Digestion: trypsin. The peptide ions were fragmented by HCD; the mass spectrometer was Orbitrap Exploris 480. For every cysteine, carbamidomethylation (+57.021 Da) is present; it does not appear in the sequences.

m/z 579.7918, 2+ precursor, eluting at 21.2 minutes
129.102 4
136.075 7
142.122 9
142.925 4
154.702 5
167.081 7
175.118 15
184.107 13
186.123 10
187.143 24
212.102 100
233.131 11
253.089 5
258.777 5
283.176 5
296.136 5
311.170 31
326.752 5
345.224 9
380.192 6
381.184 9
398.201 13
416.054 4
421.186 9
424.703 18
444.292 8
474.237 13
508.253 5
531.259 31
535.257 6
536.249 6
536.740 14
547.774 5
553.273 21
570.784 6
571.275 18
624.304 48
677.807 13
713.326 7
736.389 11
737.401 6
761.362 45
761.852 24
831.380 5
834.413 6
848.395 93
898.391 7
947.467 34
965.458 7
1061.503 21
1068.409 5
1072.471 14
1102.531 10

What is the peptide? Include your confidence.
PNVSHATNYR
ID confidence: probable, 90%

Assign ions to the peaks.
y1: 175.118
y4: 553.273
y5: 624.304
y6: 761.362
y6++: 381.184
y7: 848.395
y7++: 424.703
y8: 947.467
y8++: 474.237
y9: 1061.503
y9++: 531.259
b2: 212.102
b3: 311.170
b4: 398.201
b5: 535.257
y4-NH3: 536.249
y7-NH3: 831.380
b4-H2O: 380.192
a2: 184.107
a3: 283.176
p-H2O++: 570.784
p-NH3++: 571.275
SHA internal: 296.136
imm. Y: 136.075